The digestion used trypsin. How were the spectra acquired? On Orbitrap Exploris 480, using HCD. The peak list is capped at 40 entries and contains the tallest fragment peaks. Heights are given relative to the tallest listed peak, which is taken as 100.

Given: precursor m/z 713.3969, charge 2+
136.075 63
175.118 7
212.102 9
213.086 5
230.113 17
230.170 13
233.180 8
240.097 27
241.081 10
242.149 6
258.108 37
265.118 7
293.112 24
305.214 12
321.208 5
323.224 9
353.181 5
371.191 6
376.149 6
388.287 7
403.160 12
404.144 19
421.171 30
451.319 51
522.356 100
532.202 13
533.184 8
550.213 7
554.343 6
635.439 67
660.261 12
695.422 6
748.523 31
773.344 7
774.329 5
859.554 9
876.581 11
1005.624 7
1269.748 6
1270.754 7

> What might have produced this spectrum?
QEYEQLIAK[+304.2071]
Reliability: firm, 99%
Could also be: n/a

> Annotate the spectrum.
y1 at 451.32, y2 at 522.36, y3 at 635.44, y4 at 748.52, y5 at 876.58, y6 at 1005.62, b2 at 258.11, b3 at 421.17, b4 at 550.21, y5-NH3 at 859.55, b2-H2O at 240.10, b2-NH3 at 241.08, b3-H2O at 403.16, b3-NH3 at 404.14, b4-H2O at 532.20, b4-NH3 at 533.18, b5-H2O at 660.26, b6-H2O at 773.34, b6-NH3 at 774.33, a2 at 230.11, internal QL at 242.15, internal EY-CO at 265.12, internal EY at 293.11, internal EQL-H2O at 353.18, internal EQL at 371.19, imm Y at 136.08, intact tag at 305.21

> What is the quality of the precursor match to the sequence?
Calculated m/z 713.3991 implies an error of -3.0 ppm.

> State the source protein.
Keratin, type I cytoskeletal 9 (KRT9, P35527), residues 328 to 336.

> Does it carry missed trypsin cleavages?
None present.